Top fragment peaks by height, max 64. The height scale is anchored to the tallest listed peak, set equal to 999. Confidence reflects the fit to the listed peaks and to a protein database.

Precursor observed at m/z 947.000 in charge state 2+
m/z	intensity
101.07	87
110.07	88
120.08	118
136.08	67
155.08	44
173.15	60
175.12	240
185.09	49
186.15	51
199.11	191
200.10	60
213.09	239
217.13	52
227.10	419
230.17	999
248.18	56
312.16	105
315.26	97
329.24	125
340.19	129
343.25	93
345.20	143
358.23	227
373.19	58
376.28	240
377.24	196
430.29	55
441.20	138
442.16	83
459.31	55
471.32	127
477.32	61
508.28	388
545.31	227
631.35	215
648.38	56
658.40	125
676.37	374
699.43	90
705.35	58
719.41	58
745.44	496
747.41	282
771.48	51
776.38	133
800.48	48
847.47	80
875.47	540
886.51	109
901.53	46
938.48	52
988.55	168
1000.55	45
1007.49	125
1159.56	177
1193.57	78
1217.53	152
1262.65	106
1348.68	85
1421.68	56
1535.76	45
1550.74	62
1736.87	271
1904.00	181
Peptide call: [+229.1629]-LSDLIDNFDIQSQR [high]
PTMs: a TMT 6/10/11-plex tag on the N-terminus; Calculated monoisotopic mass: 1891.9842 Da; Explained intensity: 30%; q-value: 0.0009; Species: Homo sapiens; Neutral mass: 1891.985 Da
Matched peaks: cleaved tag 230.17, y1 175.12, b3 545.31, y5 631.35, y8 1007.49, b4 658.40, imm(F) 120.08, b6 886.51, b9 1262.65, a1 315.26, b1 343.25, imm(Q) 101.07, y11 1348.68, y13 1550.74, y3-NH3 373.19, b2 430.29, p-NH3^2+ 938.48, b5 771.48, b7 1000.55

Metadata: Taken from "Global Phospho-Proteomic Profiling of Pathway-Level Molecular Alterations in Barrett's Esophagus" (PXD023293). The sample is from Homo sapiens. Conditions of this sample: material: esophageal biopsy; multiplexed: Barrett's esophagus, paired adjacent normal and non-Barrett's control biopsies. Cleavage enzyme: trypsin. What were the spectra measured on? Q Exactive HF-X. Peaks come from MaxQuant's processed lists, in which most multiply charged fragments are given as 1+.